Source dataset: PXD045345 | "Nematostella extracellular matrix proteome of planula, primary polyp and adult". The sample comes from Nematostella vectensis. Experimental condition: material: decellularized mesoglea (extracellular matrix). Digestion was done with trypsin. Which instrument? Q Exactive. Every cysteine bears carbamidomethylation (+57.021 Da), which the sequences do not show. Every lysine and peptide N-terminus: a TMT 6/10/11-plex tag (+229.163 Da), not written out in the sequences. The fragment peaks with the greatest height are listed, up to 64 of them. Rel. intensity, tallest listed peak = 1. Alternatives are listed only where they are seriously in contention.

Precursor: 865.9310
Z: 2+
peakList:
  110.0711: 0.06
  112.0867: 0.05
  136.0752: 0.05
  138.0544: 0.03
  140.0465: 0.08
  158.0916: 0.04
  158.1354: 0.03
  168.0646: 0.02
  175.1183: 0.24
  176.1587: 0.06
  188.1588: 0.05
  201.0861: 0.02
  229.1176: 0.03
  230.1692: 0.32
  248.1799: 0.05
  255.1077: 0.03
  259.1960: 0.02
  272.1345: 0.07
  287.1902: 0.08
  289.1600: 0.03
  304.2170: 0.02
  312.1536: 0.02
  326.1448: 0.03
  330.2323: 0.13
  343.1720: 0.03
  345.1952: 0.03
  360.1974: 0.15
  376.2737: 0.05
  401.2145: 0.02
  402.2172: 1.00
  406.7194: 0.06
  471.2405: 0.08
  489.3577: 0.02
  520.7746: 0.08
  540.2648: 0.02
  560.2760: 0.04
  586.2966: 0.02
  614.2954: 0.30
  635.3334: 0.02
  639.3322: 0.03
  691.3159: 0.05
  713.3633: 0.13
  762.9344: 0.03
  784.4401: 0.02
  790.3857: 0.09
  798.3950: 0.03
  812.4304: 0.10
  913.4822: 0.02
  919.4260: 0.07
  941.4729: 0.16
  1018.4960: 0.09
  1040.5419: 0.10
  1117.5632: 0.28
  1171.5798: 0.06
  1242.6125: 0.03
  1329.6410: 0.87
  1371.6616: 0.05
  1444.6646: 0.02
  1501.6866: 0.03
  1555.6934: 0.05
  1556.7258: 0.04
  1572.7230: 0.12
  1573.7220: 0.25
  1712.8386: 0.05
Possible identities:
1. GDPDVVEVMAEANR, very high
Molecular formula: C69[13C]4H120N19[15N]O26S
Calculated mass: 1729.8508 Da
Precursor error: -1.9 ppm
Explained intensity: 75%
Taxon: Nematostella vectensis
Measured neutral mass: 1729.847 Da
Order not shown by the fragments: P3-D4
Fragment ions: {"y1": 175.1183, "y2": 289.1600, "y3": 360.1974, "y5": 560.2760, "y6": 691.3159, "y7": 790.3857, "y8": 919.4260, "y9": 1018.4960, "y10": 1117.5632, "y12": 1329.6410, "y13": 1444.6646, "b1": 287.1902, "b2": 402.2172, "b4": 614.2954, "b5": 713.3633, "b6": 812.4304, "b7": 941.4729, "b8": 1040.5419, "b9": 1171.5798, "b10": 1242.6125, "b11": 1371.6616, "b13": 1556.7258, "y1-NH3": 158.0916, "y2-NH3": 272.1345, "y3-NH3": 343.1720, "a1": 259.1960, "a4": 586.2966, "a6": 784.4401, "a7": 913.4822, "internal AE": 201.0861, "internal VE": 229.1176, "internal PDV": 312.1536, "internal PDVVE": 540.2648, "internal PDVVEV": 639.3322, "R-NH3 immonium": 112.0867, "intact tag": 230.1692}